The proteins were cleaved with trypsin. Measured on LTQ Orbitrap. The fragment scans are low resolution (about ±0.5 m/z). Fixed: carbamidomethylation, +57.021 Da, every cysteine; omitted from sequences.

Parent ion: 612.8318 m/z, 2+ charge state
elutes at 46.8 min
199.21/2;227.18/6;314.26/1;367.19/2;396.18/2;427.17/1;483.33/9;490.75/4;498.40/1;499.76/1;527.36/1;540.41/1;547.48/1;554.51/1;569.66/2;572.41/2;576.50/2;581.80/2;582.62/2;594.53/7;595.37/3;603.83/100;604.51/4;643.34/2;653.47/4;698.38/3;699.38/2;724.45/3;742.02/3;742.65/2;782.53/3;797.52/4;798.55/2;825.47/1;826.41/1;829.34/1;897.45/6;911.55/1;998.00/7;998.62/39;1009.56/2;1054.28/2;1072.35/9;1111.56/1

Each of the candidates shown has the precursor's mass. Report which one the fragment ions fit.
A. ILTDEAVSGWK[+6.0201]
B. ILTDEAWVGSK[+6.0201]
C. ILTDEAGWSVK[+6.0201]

ILTDEAVSGWK[+6.0201], candidate A. A count of matched b and y ions gives 15 for A, 13 for B and 11 for C.

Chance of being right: 0.99
Ions assigned:
parent-H2O++	603.83
y9	998.62
y4	483.33
b10	1072.35
y8	897.45
b2	227.18
y6	653.47
y9-H2O++	490.75
y7	782.53
b7-H2O	724.45
a2	199.21